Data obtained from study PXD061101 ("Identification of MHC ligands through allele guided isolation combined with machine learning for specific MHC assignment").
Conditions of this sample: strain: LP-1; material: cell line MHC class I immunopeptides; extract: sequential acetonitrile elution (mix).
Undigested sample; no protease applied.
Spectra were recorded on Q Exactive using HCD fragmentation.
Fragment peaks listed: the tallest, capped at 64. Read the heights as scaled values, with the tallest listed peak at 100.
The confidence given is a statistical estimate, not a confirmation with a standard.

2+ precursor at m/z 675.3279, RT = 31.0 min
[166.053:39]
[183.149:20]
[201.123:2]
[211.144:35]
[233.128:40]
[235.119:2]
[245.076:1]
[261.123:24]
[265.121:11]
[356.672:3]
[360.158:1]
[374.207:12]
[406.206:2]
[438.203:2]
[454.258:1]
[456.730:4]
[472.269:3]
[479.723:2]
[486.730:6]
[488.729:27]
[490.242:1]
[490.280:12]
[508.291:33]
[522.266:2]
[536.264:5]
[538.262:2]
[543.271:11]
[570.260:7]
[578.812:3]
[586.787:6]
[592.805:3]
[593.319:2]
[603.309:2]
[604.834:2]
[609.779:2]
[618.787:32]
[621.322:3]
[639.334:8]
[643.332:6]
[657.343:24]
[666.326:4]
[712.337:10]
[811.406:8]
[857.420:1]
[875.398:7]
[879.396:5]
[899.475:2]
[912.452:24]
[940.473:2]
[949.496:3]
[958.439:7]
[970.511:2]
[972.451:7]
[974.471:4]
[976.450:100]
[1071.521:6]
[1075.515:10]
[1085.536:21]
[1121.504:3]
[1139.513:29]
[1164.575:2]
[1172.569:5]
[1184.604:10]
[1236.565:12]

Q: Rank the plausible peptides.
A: IPYPGRTNADVM[Oxidation] 0.99

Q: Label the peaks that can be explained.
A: 166.053 = y1 | 183.149 = a2 | 201.123 = y2-CH4SO | 211.144 = b2 | 233.128 = internal PY-CO | 261.123 = internal PY | 265.121 = y2 | 374.207 = b3 | 456.730 = y9-CH4SO²⁺ | 479.723 = y9-H2O²⁺ | 488.729 = y9²⁺ | 538.262 = y10-CH4SO²⁺ | 543.271 = b10²⁺ | 570.260 = y10²⁺ | 586.787 = y11-CH4SO²⁺ | 592.805 = b11²⁺ | 609.779 = y11-H2O²⁺ | 618.787 = y11²⁺ | 643.332 = precursor-CH4SO²⁺ | 666.326 = precursor-H2O²⁺ | 879.396 = y8 | 899.475 = b8 | 912.452 = y9-CH4SO | 958.439 = y9-H2O | 970.511 = b9 | 976.450 = y9 | 1075.515 = y10-CH4SO | 1085.536 = b10 | 1121.504 = y10-H2O | 1139.513 = y10 | 1172.569 = y11-CH4SO | 1184.604 = b11 | 1236.565 = y11